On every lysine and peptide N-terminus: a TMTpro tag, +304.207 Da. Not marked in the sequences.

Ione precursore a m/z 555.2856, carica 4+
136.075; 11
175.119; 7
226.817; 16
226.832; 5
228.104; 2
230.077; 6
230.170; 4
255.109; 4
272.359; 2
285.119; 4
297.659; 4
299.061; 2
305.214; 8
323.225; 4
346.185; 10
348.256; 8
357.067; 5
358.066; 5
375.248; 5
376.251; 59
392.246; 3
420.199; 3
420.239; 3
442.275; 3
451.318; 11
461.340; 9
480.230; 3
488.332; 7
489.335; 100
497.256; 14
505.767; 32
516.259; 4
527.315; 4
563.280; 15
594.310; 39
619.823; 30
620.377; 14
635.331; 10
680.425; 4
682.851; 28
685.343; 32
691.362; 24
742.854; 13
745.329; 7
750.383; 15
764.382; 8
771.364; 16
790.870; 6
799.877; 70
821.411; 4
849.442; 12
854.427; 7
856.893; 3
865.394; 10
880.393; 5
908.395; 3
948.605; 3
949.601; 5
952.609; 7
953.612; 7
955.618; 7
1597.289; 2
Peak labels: {"175.119": "y1 +R", "497.256": "y5", "594.310": "y6 +P", "297.659": "y6^2", "691.362": "y7 +P", "346.185": "y7^2", "854.427": "y8 +Y", "505.767": "y9^2 +R", "563.280": "y10^2 +D", "619.823": "y11^2 +I", "685.343": "y12^2 +M", "742.854": "y13^2 +D", "771.364": "y14^2 +G", "799.877": "y15^2 +G", "865.394": "y16^2 +M", "376.251": "b1 +A", "489.335": "b2 +L", "620.377": "b3 +M", "849.442": "b6 +GGD", "682.851": "b10^2", "764.382": "b11^2 +Y", "480.230": "y5-17", "790.870": "y15-18^2", "348.256": "a1", "461.340": "a2", "230.077": "internal-GGD", "420.199": "internal-PGGHA", "516.259": "internal-MIDR", "136.075": "Y immonium", "305.214": "tag ion"}
Leading candidate: ALMGGDMIDRYPPGGHAR
Confidence: confident, 99%
Close rivals: -
Mods: only the fixed ones
Formula: C89[13C]7H153N27[15N]2O27S2
Monoisotopic mass: 2217.1108 Da
Intensity explained: 78%
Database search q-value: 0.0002
Protein's organism: Bdellovibrio bacteriovorus
Observed mass: 2217.113 Da
Residues whose order the peaks leave open: G14-A17

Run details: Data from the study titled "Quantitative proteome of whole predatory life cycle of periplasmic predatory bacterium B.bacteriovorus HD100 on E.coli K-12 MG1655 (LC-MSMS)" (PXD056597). The sample was obtained from Bdellovibrio bacteriovorus HD100. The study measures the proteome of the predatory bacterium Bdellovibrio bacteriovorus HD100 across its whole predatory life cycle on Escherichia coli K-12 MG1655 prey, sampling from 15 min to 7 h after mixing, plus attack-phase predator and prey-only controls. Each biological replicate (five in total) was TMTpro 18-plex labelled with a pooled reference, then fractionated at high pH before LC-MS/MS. Sample details: strain: HD100 and K-12 MG1655; material: cell pellet; genotype: wild type; medium: Ca/HEPES buffer. The proteins were cleaved with trypsin. Spectra from Orbitrap Fusion Lumos.